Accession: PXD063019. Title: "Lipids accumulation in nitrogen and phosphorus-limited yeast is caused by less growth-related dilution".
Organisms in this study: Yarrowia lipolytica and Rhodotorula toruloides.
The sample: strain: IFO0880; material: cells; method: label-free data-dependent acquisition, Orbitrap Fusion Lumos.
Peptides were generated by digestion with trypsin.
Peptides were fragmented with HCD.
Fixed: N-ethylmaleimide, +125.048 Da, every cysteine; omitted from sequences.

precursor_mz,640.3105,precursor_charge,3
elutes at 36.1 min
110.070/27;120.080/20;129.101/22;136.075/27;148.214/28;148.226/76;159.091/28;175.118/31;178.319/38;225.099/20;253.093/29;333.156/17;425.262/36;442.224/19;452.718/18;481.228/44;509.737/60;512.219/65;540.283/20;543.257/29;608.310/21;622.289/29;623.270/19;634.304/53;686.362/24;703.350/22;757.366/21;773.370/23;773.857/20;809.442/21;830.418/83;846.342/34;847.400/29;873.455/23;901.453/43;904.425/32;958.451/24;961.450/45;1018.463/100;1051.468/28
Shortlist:
#1 LRTPSMSGAGGGGSYDLHR - confident, 99%
Bonds covered: 10 of 18
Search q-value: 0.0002
Measured neutral mass: 1917.910 Da
Peak annotations: H immonium = 110.070 | Y immonium = 136.075 | y1 = 175.118 | y3 = 425.262 | b9-H2O^2 = 442.224 | y8^2 = 452.718 | y9^2 = 481.228 | y10^2 = 509.737 | y4 = 540.283 | parent-H2O^3 = 634.304 | b6 = 686.362 | y5 = 703.350 | b8 = 830.418 | y7 = 847.400 | a9 = 873.455 | b9 = 901.453 | y8 = 904.425 | y9 = 961.450 | y10 = 1018.463